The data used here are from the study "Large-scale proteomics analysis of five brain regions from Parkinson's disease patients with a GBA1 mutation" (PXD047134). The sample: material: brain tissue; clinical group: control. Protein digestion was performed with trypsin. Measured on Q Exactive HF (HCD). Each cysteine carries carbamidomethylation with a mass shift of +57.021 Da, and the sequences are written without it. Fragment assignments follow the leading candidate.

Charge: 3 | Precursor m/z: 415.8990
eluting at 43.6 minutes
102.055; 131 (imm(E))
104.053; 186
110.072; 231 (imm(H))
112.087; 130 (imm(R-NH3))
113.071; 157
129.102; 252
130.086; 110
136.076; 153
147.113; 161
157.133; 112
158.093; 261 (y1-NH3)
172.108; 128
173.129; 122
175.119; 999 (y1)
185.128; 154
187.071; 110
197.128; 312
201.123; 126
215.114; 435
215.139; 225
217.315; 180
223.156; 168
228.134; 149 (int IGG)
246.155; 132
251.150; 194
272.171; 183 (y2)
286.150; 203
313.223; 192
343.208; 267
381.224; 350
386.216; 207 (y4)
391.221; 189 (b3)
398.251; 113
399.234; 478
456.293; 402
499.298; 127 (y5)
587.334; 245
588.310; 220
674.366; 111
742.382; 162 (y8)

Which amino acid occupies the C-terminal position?
R, arginine.

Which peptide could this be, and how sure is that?
RPHIGGELGGPR
Chance of being right: 98%
Alternative assignments: none close

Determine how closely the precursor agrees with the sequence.
m/z calculated: 415.8985. Resulting error: +1.1 ppm.

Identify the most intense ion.
That's y1 at m/z 175.119, in other words the last residue (R), charge 1+.

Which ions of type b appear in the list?
b3.

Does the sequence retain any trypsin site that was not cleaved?
Missed cleavages: none.